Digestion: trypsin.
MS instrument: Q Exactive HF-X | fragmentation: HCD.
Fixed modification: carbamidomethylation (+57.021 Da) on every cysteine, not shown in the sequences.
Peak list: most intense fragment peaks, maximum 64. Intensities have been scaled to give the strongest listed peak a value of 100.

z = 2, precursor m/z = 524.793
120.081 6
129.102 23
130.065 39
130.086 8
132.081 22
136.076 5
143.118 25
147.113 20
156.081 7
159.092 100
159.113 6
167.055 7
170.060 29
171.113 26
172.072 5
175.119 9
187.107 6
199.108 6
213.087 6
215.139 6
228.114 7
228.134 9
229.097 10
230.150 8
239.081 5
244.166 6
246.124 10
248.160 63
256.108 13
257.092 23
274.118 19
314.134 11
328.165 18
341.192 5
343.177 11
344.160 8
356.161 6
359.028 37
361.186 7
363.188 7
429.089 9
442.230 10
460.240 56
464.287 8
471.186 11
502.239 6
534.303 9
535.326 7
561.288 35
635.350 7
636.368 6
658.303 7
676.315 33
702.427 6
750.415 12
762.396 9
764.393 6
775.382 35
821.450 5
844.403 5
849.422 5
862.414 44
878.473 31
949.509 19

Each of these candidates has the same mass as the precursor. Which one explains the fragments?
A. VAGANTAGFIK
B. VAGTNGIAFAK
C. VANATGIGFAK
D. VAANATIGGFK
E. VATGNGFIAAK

Answer: A
Totals of matched b and y ions: 10 for A, 6 for B, 5 for C, 4 for D and 4 for E.

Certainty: very high
Peak labels: 120.081 is F immonium; 129.102 is y1-H2O; 130.086 is y1-NH3; 143.118 is a2; 147.113 is y1; 171.113 is b2; 228.134 is b3; 464.287 is y4; 535.326 is y5; 636.368 is y6; 750.415 is y7; 821.450 is y8; 878.473 is y9; 949.509 is y10